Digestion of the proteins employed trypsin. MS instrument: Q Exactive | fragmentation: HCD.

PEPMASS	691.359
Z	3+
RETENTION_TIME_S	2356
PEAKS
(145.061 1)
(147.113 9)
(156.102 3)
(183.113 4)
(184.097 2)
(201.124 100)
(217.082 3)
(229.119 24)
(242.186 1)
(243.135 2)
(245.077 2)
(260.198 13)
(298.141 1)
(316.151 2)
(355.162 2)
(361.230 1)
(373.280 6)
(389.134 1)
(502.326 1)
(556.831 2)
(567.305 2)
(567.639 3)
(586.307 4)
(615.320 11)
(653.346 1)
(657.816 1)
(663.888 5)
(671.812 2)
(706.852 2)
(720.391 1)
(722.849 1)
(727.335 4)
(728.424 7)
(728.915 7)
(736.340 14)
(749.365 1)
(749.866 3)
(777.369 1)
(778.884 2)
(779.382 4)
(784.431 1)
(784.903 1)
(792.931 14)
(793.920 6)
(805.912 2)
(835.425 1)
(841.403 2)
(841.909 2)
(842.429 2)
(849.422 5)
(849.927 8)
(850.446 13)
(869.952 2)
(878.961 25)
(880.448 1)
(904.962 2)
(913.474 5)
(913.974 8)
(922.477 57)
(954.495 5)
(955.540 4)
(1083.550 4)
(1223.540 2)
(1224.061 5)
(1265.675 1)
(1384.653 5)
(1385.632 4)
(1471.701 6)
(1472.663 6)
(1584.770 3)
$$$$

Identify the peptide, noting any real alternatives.
DLSGN[Deamidated]EESKRPENLEILK - 0.98

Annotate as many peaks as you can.
a2 201.124
y16++ 922.477
y15++ 878.961
b2 229.119
y13++ 792.931
y14++ 850.446
y2 260.198
y16+++ 615.320
y1 147.113
y16-NH3++ 913.974
y12++ 728.424
y3 373.280
y11++ 663.888
y16-H2O++ 913.474
y15+++ 586.307
y8 955.540
internal ES 217.082
y15-H2O++ 869.952
internal LE 243.135
b3 316.151
internal N[Deamidated]E 245.077
b4-H2O 355.162
b14-NH3++ 777.369
y4 502.326
y13-NH3++ 784.431
y2-H2O 242.186
b3-H2O 298.141
internal SGN[Deamidated]E 389.134
internal SG 145.061